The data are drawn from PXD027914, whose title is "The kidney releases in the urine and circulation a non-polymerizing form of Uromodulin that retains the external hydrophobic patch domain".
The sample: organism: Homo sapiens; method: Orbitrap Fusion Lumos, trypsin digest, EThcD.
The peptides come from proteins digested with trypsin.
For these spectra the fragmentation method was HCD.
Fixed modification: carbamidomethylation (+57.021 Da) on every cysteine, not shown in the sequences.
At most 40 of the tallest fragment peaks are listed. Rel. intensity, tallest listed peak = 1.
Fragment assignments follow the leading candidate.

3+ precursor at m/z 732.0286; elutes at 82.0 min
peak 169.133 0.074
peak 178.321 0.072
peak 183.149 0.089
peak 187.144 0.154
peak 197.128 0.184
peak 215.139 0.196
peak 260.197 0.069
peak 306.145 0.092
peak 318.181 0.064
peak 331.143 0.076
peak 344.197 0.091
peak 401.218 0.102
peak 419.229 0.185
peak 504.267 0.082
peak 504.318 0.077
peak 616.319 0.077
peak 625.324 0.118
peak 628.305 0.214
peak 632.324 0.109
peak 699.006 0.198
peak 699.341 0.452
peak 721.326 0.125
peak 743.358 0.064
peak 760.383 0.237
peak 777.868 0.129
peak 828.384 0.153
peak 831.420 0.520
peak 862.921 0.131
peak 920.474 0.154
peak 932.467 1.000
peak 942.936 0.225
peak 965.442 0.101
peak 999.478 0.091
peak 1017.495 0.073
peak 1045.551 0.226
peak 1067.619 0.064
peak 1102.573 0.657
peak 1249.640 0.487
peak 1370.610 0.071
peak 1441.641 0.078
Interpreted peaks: y7 = 699.341, y18^2+ = 942.936, y6 = 628.305, y20^3+ = 699.006, b2 = 197.128, y8 = 828.384, y17^2+ = 862.921, y15^2+ = 777.868, y14^2+ = 721.326, y9 = 965.442, y6-NH3^2+ = 306.145, y19^2+ = 999.478, y14 = 1441.641, int. LCG = 331.143, a2 = 169.133, y13 = 1370.610
Leading candidate: VPLCGLIAGYNAHEAPSGPDR (99%)
Molecular formula: C95H148N28O30S | Explained intensity: 33% | Bonds covered: 11 of 20 | Neutral mass: 2193.064 Da | Residues the ladder does not order: G5-L6, G9-A12, P16-R21
Probably mixed in: LTFGLTAQQDEIK, 2+, precursor 732.39. Ions: b2 = 215.139, y2 = 260.197, b4 = 419.229, y4 = 504.267, y5 = 632.324, y6 = 760.383, y7 = 831.420, y8 = 932.467, y9 = 1045.551, y10 = 1102.573, y11 = 1249.640